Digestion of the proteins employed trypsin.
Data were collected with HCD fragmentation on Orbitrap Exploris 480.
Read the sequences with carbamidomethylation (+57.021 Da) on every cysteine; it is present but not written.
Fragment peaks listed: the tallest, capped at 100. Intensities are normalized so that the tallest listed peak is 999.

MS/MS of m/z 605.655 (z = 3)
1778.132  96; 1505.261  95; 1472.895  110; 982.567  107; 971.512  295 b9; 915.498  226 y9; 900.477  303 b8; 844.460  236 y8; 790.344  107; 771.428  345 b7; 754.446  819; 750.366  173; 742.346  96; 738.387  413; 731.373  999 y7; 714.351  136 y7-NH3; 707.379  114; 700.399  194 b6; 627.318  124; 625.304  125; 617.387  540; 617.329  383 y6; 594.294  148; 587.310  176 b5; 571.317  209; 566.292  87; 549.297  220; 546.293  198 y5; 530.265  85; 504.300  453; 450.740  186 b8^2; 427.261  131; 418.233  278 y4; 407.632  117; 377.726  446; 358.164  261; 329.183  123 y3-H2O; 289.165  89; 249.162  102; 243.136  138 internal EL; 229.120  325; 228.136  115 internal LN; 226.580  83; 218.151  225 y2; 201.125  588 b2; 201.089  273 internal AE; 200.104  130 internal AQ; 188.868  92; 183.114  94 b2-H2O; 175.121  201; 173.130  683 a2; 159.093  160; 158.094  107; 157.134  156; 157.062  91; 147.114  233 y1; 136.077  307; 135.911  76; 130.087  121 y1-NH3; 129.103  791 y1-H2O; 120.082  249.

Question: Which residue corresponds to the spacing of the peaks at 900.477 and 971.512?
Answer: Spacing 71.035 -> alanine (A), residue mass 71.037.

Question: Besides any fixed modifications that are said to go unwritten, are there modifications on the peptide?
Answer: No, none.

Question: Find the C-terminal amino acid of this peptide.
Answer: K, that is, lysine.

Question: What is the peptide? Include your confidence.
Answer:
1) SLKEELAEALNAQAEAK (firm)

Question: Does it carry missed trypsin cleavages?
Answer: 1 missed: after K3.

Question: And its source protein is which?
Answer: A-kinase anchor protein 1, mitochondrial (LOC113506974, A0A7E5WYR7), residues 43 to 59.